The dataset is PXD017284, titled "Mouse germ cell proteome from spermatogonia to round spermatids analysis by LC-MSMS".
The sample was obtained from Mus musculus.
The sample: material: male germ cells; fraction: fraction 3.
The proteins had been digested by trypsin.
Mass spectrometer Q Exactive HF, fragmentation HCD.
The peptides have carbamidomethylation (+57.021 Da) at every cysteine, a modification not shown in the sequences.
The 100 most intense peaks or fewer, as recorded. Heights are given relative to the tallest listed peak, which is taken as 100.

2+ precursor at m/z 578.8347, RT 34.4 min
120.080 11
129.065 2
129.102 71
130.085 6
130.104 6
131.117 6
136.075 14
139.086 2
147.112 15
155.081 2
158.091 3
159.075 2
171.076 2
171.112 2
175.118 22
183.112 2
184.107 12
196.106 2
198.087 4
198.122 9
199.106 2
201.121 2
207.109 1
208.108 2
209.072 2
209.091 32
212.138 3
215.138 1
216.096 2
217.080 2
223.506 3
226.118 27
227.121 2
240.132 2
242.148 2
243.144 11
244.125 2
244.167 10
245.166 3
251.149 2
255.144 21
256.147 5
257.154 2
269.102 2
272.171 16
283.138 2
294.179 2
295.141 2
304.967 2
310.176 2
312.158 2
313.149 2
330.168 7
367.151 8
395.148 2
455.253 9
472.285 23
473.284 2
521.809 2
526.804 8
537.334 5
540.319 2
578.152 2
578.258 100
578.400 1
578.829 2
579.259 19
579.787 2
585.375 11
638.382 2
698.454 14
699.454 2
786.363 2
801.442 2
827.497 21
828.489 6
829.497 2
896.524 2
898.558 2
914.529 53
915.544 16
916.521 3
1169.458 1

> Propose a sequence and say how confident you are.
{"NKSELLPTVR": "99%"}

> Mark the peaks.
158.091,y1-NH3
175.118,y1
226.118,b2-NH3
227.121,b2-NH3 M+1
243.144,b2
313.149,b3-NH3
330.168,internal SEL
472.285,y4
473.284,y4 M+1
521.809,y9++
585.375,y5
698.454,y6
699.454,y6 M+1
827.497,y7
896.524,y8-H2O
914.529,y8

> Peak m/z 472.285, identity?
The ion y4 gives the peak at m/z 472.285; it corresponds to the last 4 residues (PTVR), charge 1+.